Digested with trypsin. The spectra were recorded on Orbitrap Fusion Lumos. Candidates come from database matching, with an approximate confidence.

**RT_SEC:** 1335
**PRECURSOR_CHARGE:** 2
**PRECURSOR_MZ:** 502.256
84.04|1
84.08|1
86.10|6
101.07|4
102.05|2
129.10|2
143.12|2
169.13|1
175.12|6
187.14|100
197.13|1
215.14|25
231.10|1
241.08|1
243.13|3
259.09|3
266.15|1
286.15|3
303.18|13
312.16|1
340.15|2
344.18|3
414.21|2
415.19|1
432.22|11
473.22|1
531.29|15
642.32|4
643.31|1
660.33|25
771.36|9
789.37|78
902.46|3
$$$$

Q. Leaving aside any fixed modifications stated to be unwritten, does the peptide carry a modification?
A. Modifications to report: none.

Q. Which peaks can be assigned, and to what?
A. 84.04 Imm-E-18, 86.10 Imm-L/I, 101.07 Imm-Q, 102.05 Imm-E, 175.12 y1, 187.14 a2, 197.13 b2-18, 215.14 b2, 231.10 internal-EE-28, 241.08 internal-EE-18, 243.13 internal-LE, 259.09 internal-EE, 266.15 y4^2, 286.15 y2-17, 303.18 y2, 344.18 b3, 414.21 y3-18, 415.19 y3-17, 432.22 y3, 473.22 b4, 531.29 y4, 642.32 y5-18, 660.33 y5, 771.36 y6-18, 789.37 y6, 902.46 y7

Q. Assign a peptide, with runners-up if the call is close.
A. TLEEVEQR
Probability correct: 0.99
Could also be: none

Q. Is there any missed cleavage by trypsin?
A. Zero.

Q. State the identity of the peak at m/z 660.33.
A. The signal at m/z 660.33 is annotated y5: the last 5 residues (EVEQR), charge 1+.